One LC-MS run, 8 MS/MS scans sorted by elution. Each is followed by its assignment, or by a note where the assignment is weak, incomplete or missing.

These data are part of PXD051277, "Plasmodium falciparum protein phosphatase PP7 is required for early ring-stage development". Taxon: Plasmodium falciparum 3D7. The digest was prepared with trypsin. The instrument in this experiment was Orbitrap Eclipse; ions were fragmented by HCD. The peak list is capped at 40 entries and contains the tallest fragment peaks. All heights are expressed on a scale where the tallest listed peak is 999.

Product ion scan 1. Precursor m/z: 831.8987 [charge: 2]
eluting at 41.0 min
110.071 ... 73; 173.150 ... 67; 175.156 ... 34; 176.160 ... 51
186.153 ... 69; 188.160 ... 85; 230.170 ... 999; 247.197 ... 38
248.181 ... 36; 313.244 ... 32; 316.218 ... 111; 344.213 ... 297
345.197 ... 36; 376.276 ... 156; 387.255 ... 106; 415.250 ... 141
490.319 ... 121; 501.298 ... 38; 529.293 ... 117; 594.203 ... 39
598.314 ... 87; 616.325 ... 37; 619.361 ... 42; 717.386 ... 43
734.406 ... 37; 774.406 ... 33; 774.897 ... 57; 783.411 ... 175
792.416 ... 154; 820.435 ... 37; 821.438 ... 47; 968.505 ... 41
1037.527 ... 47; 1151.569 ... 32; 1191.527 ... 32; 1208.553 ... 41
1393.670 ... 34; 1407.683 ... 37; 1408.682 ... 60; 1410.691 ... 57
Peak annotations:
mz,ion
230.17,cleaved tag
316.22,a1+
344.21,b1+
376.28,y1+
387.26,a2+
415.25,b2+
490.32,y2+
501.30,a3+
529.29,b3+
598.31,b4-H3PO4+
619.36,y3+
820.44,y5+
Proposed peptide: (tmt)-NANS(ph)FSNENK(tmt)
Chance of being right: 0.70
Alternatives: (tmt)-NANSFS(ph)NENK(tmt), 0.30
The doubt is over which residue is modified.
Protein: Uncharacterized protein (PF3D7_1014900, Q8IJP6)

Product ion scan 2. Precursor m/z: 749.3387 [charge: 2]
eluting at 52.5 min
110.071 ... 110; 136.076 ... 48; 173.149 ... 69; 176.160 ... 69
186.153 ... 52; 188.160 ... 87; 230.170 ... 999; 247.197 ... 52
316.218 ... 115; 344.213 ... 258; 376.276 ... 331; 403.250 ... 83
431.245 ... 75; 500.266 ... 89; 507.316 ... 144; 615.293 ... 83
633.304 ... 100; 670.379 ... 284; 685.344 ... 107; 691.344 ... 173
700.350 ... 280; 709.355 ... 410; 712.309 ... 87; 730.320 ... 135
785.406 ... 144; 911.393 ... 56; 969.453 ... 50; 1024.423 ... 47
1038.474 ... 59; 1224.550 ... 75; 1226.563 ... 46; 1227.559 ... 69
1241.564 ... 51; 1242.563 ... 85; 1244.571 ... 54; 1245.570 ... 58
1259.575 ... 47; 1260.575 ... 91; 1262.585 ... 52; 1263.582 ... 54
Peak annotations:
mz,ion
136.08,immonium Y
230.17,cleaved tag
316.22,a1+
344.21,b1+
376.28,y1+
403.25,a2+
431.25,b2+
500.27,b3-H3PO4+
507.32,y2+
615.29,b4-H3PO4+
670.38,y3+
700.35,precursor-H3PO4++
730.32,b5-H3PO4+
785.41,y4+
969.45,y6-H3PO4+
1024.42,b7-H3PO4+
Proposed peptide: (tmt)-NSS(ph)DDYMK(tmt)
Chance of being right: 0.98
Protein: Major facilitator superfamily domain-containing protein, putative (PF3D7_1203400, Q8I611)
Order taken from the database: S3-D4

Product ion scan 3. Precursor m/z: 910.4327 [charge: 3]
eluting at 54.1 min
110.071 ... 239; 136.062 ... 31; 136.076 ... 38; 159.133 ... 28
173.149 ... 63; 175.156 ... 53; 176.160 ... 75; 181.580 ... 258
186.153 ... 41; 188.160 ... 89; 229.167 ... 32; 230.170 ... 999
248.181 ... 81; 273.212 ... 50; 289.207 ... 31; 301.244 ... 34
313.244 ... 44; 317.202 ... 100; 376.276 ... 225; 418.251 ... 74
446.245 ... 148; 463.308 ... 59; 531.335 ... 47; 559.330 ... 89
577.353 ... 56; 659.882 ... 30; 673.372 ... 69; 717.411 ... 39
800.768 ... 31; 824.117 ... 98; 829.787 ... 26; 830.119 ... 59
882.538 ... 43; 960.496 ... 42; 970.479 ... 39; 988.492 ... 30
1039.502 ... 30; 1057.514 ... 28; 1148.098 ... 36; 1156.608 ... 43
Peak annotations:
mz,ion
230.17,cleaved tag
289.21,a1+
317.20,b1+
376.28,y1+
418.25,a2+
446.25,b2+
463.31,y2+
531.34,a3+
559.33,b3+
577.35,y3+
673.37,b4+
717.41,y5-CH4SO+
960.50,y7-CH4SO+
970.48,b7-H3PO4+
Proposed peptide: (tmt)-SELNS(ph)NNS(ph)IK(tmt)ENGM(ox)NSK(tmt)
Chance of being right: 0.85
Alternatives: (tmt)-SELNSNNS(ph)IK(tmt)ENGM(ox)NS(ph)K(tmt), 0.10
The doubt is over which residue is modified.
Protein: SWIB/MDM2 domain-containing protein (PF3D7_0611400, C6KSV9)
Order taken from the database: S5-M14

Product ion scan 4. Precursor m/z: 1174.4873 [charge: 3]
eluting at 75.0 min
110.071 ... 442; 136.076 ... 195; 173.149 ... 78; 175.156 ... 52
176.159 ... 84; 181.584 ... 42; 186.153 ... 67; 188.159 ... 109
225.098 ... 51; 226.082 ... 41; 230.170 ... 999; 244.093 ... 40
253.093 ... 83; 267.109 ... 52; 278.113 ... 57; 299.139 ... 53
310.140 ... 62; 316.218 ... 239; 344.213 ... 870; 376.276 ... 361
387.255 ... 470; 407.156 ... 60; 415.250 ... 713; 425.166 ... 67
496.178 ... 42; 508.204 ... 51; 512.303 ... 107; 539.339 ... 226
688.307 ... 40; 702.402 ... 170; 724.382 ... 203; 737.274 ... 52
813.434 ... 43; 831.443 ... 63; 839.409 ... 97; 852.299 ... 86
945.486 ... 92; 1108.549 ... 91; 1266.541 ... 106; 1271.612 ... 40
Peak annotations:
mz,ion
110.07,immonium H
136.08,immonium Y
225.10,int. DH-CO
226.08,int. EN-H2O
230.17,cleaved tag
244.09,int. EN
253.09,int. DH
267.11,int. HE
278.11,int. NY
310.14,int. PPD
316.22,a1+
344.21,b1+
376.28,y1+
387.26,a2+
407.16,int. YNE
415.25,b2+
425.17,int. PPDD
496.18,int. DHEN
512.30,b3+
539.34,y2+
702.40,y3+
724.38,b5+
813.43,y4-H2O+
831.44,y4+
839.41,b6+
945.49,y5+
1108.55,y6+
1266.54,b10-H3PO4+
1271.61,y7+
Proposed peptide: (tmt)-NAPPDDT(ph)NDDHENDNNYYYNEYYK(tmt)
Chance of being right: 0.95
Alternatives: (tmt)-NAPPDDTNDDHENDNNY(ph)YYNEYYK(tmt), 0.05
The doubt is over which residue is modified.
Protein: Uncharacterized protein (PF3D7_0723400, Q8IBL9)
Order taken from the database: P4-D5, T7-Y17

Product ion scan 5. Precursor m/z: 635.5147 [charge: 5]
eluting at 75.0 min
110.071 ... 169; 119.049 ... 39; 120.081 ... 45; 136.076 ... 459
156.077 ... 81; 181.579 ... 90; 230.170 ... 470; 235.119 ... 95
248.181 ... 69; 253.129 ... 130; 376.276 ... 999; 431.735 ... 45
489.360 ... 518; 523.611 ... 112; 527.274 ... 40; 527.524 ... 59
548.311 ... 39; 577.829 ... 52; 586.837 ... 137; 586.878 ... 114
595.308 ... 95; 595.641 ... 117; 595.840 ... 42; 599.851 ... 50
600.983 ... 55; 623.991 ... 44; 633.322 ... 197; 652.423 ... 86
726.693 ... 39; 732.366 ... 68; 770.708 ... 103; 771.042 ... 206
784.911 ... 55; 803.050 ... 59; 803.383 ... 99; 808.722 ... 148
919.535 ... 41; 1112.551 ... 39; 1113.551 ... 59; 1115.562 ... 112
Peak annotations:
mz,ion
110.07,immonium H
136.08,immonium Y
230.17,cleaved tag
376.28,y1+
489.36,y2+
523.61,b9+++
595.31,b11+++
595.64,b11+++ isotope
633.32,b12+++
652.42,y3+
784.91,b9++
Proposed peptide: (tmt)-TNENHK(tmt)RDDTNNIS(ph)DDNYIK(tmt)
Chance of being right: 0.50
Alternatives: (tmt)-TNENHK(tmt)RDDT(ph)NNISDDNYIK(tmt), 0.30; (tmt)-T(ph)NENHK(tmt)RDDTNNISDDNYIK(tmt), 0.10
The doubt is over which residue is modified.
Protein: Uncharacterized protein (PF3D7_1339700, A0A5K1K969)

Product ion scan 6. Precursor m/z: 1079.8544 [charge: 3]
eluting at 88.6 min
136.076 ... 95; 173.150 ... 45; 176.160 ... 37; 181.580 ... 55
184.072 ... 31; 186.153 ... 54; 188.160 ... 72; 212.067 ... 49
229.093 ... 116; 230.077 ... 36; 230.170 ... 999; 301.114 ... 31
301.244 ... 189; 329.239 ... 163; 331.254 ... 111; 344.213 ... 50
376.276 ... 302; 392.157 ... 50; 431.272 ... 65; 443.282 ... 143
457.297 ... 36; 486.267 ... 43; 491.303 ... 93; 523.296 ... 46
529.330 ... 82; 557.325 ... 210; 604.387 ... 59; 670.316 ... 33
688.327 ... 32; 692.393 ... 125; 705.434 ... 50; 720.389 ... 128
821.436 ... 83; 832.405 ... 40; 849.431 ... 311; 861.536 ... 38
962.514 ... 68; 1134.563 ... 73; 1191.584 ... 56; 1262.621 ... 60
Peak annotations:
mz,ion
136.08,immonium Y
229.09,int. NN
230.08,int. GDG
230.17,cleaved tag
301.11,int. GDGA
301.24,a1+
329.24,b1+
344.21,y4-H2O++
376.28,y1+
392.16,int. NNY
431.27,y5++
443.28,b2+
486.27,int. DRTI
491.30,y2+
523.30,y7-H3PO4++
529.33,a3+
557.33,b3+
604.39,y3+
692.39,a4+
705.43,y4+
720.39,b4+
821.44,a5+
832.41,b5-NH3+
849.43,b5+
861.54,y5+
962.51,b6+
1134.56,b8+
1191.58,b9+
1262.62,b10+
Proposed peptide: (tmt)-VNNYEIGDGAINNNVYDS(ph)DRTIDK(tmt)
Chance of being right: 0.80
Alternatives: (tmt)-VNNYEIGDGAINNNVY(ph)DSDRTIDK(tmt), 0.15
The doubt is over which residue is modified.
Protein: VPS13 domain-containing protein, putative (PF3D7_1346400, C0H5H6)

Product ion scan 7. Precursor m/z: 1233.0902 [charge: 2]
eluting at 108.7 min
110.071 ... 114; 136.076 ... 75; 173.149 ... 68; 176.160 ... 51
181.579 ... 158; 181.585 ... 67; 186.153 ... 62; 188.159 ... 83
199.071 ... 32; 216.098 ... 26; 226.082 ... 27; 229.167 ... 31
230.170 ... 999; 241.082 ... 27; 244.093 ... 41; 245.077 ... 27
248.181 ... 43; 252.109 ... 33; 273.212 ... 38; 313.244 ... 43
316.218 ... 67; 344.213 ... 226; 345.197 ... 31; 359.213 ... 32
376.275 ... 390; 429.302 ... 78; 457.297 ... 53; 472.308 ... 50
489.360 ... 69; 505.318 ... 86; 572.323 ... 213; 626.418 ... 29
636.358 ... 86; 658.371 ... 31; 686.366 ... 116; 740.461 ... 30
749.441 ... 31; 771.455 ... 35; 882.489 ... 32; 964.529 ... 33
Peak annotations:
mz,ion
136.08,immonium Y
230.17,cleaved tag
316.22,a1+
344.21,b1+
376.28,y1+
429.30,a2+
457.30,b2+
505.32,y2+
572.32,b3+
636.36,y3+
658.37,a4+
686.37,b4+
749.44,y4+
882.49,b6-H3PO4+
964.53,y6+
Proposed peptide: (tmt)-NIDNIT(ph)NEYDNTLMEK(tmt)
Chance of being right: 0.70
Alternatives: (tmt)-NIDNITNEY(ph)DNTLMEK(tmt), 0.25
The doubt is over which residue is modified.
Protein: Proteasome activator complex subunit 4, putative (PF3D7_0812100, Q8IAV6)

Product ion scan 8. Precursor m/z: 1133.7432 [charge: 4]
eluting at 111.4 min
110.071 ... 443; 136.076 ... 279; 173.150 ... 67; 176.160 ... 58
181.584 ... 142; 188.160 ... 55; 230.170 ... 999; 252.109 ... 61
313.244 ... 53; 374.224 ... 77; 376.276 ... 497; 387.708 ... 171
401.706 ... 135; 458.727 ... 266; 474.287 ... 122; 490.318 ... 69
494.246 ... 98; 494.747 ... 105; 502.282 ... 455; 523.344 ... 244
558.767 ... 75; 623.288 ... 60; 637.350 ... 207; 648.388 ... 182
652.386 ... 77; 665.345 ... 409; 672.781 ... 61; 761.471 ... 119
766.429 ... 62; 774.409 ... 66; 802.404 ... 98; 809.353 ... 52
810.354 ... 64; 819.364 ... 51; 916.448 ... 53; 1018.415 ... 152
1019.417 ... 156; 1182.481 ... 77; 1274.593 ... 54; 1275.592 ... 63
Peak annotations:
mz,ion
110.07,immonium H
136.08,immonium Y
230.17,cleaved tag
252.11,int. HN
374.22,b2+
376.28,y1+
401.71,b5++
458.73,b6++
474.29,a3+
494.25,b7++
494.75,b7++ isotope
502.28,b3+
523.34,y2+
558.77,b8++
623.29,b9++
637.35,a4+
652.39,y3+
665.35,b4+
766.43,y4+
774.41,a5+
802.40,b5+
809.35,b13++
916.45,b6+
Proposed peptide: (tmt)-SGQYHNAEEEGGEIFEISRNEC(cam)NIPS(ph)NNS(ph)NNEFK(tmt)
Chance of being right: 0.35
Alternatives: (tmt)-SGQYHNAEEEGGEIFEIS(ph)RNEC(cam)NIPS(ph)NNSNNEFK(tmt), 0.30; (tmt)-SGQYHNAEEEGGEIFEIS(ph)RNEC(cam)NIPSNNS(ph)NNEFK(tmt), 0.25
The doubt is over which residue is modified.
Protein: Uncharacterized protein (PF3D7_1451200, Q8IKW4)